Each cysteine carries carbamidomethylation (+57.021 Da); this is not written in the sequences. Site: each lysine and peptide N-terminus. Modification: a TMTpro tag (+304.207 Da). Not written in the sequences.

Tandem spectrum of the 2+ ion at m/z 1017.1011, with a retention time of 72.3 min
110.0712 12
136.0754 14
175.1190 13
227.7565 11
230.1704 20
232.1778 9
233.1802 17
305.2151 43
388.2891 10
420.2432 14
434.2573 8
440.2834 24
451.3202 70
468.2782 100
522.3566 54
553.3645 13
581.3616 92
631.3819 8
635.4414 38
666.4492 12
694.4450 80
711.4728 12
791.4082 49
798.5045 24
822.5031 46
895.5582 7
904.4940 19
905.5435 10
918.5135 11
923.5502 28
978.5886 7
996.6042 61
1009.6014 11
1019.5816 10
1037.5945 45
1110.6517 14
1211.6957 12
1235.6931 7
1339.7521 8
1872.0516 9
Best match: YLLQTNPTYLAK (high)
Mods: only the fixed ones | Chemical formula: C83[13C]14H155N17[15N]4O25 | Calculated mass: 2032.1854 Da | Error: +1.1 ppm | Share of listed intensity explained: 79% | Cleavages seen: 10 of 11 | Taxon: Homo sapiens | Neutral mass: 2032.188 Da | Order not shown by the fragments: P7-T8
Ions assigned:
b1: 468.28
b2: 581.36
b3: 694.45
y1: 451.32
y6: 996.60
y2: 522.36
b4: 822.50
b6: 1037.59
whole tag: 305.22
y3: 635.44
b5: 923.55
a1: 440.28
y4: 798.50
imm(Y): 136.08
y7: 1110.65
a2: 553.36
a3: 666.45
y8: 1211.70
a6: 1009.60
b5-H2O: 905.54
b6-H2O: 1019.58
y9: 1339.75
a5: 895.56
y6-H2O: 978.59
b8: 1235.69

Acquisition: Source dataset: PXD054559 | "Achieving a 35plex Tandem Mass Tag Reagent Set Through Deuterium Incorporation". The sample derives from Homo sapiens. Recorded for this sample: material: cells. Protease for the digest: trypsin. Fragmentation | HCD.